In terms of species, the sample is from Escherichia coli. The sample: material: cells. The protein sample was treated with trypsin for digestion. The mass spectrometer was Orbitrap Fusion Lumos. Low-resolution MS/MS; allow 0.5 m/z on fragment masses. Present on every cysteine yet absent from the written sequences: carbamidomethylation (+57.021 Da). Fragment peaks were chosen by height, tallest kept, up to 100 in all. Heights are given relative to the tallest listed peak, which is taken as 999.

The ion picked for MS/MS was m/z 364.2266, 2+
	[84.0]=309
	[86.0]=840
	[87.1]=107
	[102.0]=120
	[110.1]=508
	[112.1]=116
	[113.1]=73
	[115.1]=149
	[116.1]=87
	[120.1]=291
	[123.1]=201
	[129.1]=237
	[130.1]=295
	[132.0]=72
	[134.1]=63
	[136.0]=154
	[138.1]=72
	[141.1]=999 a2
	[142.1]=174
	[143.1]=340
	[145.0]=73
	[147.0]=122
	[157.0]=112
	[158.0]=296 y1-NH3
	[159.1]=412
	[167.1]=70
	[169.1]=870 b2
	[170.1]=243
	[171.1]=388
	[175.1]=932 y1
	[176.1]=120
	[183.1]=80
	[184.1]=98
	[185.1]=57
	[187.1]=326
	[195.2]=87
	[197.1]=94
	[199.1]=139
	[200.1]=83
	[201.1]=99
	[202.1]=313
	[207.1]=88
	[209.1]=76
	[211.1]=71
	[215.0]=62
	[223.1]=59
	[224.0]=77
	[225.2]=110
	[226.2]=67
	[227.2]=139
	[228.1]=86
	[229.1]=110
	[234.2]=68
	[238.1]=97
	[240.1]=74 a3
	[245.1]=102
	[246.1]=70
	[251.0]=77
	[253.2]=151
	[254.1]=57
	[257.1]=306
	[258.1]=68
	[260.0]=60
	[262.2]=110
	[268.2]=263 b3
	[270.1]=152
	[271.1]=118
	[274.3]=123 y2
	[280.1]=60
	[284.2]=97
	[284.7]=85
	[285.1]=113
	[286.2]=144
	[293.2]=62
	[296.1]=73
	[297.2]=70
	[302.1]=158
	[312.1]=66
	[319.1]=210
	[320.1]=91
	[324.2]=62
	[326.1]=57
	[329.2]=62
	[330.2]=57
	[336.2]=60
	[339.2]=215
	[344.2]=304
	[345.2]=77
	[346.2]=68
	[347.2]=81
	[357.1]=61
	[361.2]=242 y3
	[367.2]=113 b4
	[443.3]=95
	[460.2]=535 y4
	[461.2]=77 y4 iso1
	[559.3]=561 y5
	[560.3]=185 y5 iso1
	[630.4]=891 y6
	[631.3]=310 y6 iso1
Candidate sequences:
1. PAVVSVR (prob. 0.99)
PTMs: none
Theoretical neutral mass: 726.4388 Da
Mass error: -0.2 ppm
Intensity explained: 35%
Species: Escherichia coli
Measured neutral mass: 726.439 Da
Stretches of unproven order: none